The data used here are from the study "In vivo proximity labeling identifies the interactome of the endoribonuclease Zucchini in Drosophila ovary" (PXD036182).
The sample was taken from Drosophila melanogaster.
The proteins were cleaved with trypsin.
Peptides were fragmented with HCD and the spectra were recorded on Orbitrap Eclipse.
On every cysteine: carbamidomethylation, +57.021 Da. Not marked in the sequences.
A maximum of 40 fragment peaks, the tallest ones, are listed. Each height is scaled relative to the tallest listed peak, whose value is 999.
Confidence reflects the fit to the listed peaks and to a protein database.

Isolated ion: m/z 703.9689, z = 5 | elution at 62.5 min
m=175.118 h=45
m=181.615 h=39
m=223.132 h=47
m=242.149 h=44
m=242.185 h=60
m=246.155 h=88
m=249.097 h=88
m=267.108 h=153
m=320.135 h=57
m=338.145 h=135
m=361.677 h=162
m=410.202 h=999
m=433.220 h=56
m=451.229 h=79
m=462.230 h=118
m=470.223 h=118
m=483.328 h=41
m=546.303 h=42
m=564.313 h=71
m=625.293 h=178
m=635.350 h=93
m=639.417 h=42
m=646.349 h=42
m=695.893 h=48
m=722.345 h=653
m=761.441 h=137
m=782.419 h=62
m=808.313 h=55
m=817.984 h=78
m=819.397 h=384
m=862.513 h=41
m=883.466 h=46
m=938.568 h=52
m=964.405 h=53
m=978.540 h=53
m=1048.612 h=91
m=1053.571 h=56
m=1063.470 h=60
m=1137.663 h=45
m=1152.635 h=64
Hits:
1. EHALLAFTLGVKQLIVGVNKM(ox)DSSEPPYSEAR, 0.99
Modified residues: oxidation on M21
Molecular formula: C156H251N41O49S
Error: -1.4 ppm
Matched intensity: 84%
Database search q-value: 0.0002
Measured neutral mass: 3514.808 Da
Order not shown by the fragments: E1-H2, L9-G10, K12-L14, V16-E25, S29-E30
Ion assignments:
m=175.118 h=45 (y_1)
m=181.615 h=39 (unknown)
m=223.132 h=47 (unknown)
m=242.149 h=44 (internal-QL)
m=242.185 h=60 (unknown)
m=246.155 h=88 (y_2)
m=249.097 h=88 (b_2-H2O)
m=267.108 h=153 (b_2)
m=320.135 h=57 (b_3-H2O)
m=338.145 h=135 (b_3)
m=361.677 h=162 (y_6²⁺)
m=410.202 h=999 (y_7²⁺)
m=433.220 h=56 (b_4-H2O)
m=451.229 h=79 (b_4)
m=462.230 h=118 (y_4)
m=470.223 h=118 (unknown)
m=483.328 h=41 (internal-KQLI)
m=546.303 h=42 (b_5-H2O)
m=564.313 h=71 (b_5)
m=625.293 h=178 (y_5)
m=635.350 h=93 (b_6)
m=639.417 h=42 (unknown)
m=646.349 h=42 (unknown)
m=695.893 h=48 (b_13-H2O²⁺)
m=722.345 h=653 (y_6)
m=761.441 h=137 (b_14²⁺)
m=782.419 h=62 (b_7)
m=808.313 h=55 (unknown)
m=817.984 h=78 (b_15²⁺)
m=819.397 h=384 (y_7)
m=862.513 h=41 (unknown)
m=883.466 h=46 (b_8)
m=938.568 h=52 (unknown)
m=964.405 h=53 (unknown)
m=978.540 h=53 (b_9-H2O)
m=1048.612 h=91 (unknown)
m=1053.571 h=56 (b_10)
m=1063.470 h=60 (unknown)
m=1137.663 h=45 (unknown)
m=1152.635 h=64 (b_11)